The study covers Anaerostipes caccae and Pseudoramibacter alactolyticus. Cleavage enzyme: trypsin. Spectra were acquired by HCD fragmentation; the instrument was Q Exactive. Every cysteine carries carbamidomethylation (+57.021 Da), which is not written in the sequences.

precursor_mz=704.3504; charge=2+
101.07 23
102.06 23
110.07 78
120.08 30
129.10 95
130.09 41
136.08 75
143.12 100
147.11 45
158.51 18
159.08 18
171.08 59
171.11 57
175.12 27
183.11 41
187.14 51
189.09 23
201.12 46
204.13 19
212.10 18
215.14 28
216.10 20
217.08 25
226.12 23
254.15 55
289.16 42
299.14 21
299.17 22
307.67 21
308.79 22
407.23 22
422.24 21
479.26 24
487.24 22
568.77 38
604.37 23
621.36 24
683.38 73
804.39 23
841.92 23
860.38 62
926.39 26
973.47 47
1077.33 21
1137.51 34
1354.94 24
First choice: ISAYLDEHGFAGK
Conf.: 0.99
Molecular formula: C64H94N16O20; Calculated monoisotopic mass: 1406.6830 Da; Precursor mass error: +2.3 ppm; Share of listed intensity explained: 46%; Bond coverage: 8 of 12; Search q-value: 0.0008; Measured neutral mass: 1406.686 Da; Residues whose order the peaks leave open: I1-S2, D6-H8, F10-A11
Peak annotations:
101.07 23 ?
102.06 23 imm(E)
110.07 78 imm(H)
120.08 30 imm(F)
129.10 95 y1-H2O
130.09 41 y1-NH3
136.08 75 imm(Y)
143.12 100 ?
147.11 45 y1
158.51 18 ?
159.08 18 ?
171.08 59 ?
171.11 57 ?
175.12 27 ?
183.11 41 b2-H2O
187.14 51 ?
189.09 23 ?
201.12 46 b2
204.13 19 y2
212.10 18 ?
215.14 28 ?
216.10 20 ?
217.08 25 ?
226.12 23 ?
254.15 55 b3-H2O
289.16 42 ?
299.14 21 ?
299.17 22 ?
307.67 21 ?
308.79 22 ?
407.23 22 ?
422.24 21 y4
479.26 24 y5
487.24 22 y9²⁺
568.77 38 y10²⁺
604.37 23 ?
621.36 24 ?
683.38 73 ?
804.39 23 ?
841.92 23 ?
860.38 62 y8
926.39 26 ?
973.47 47 y9
1077.33 21 ?
1137.51 34 ?
1354.94 24 ?